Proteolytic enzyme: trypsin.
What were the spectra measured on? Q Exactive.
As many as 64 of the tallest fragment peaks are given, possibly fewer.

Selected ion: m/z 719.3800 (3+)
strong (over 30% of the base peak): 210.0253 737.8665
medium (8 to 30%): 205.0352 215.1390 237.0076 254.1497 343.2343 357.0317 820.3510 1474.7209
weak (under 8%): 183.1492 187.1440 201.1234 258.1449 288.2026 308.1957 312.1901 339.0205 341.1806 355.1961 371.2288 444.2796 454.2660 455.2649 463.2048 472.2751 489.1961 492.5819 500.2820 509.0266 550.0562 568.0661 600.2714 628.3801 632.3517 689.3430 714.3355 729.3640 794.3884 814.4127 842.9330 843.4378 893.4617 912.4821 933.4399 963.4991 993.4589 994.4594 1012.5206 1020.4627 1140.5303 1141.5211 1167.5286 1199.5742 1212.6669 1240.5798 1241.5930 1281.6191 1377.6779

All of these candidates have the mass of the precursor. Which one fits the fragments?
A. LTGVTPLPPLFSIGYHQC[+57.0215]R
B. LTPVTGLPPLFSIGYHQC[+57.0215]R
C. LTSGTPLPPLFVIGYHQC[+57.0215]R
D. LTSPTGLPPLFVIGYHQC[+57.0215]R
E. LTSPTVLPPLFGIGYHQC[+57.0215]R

Option A, LTGVTPLPPLFSIGYHQC[+57.0215]R.

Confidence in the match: near certain
Peak annotations:
ion	m/z
y3 +QC[+57.0215]R	463.2048
y4 +H	600.2714
y6 +GY	820.3510
y7 +I	933.4399
y8 +S	1020.4627
y9 +F	1167.5286
y11 +PL	1377.6779
y11 2+	689.3430
y12 +P	1474.7209
y12 2+	737.8665
y14 2+ +PL	842.9330
y15 2+ +T	893.4617
b2 +LT	215.1390
b4 +GV	371.2288
b5 +T	472.2751
y12-NH3 2+	729.3640
b3-H2O	254.1497
b5-H2O	454.2660
a2	187.1440
a4	343.2343
a5	444.2796
int VT	201.1234
int TGV	258.1449
int PLP	308.1957
int TPL	312.1901
int GVTP	355.1961
int PPLF	455.2649
y14 2+ 13C	843.4378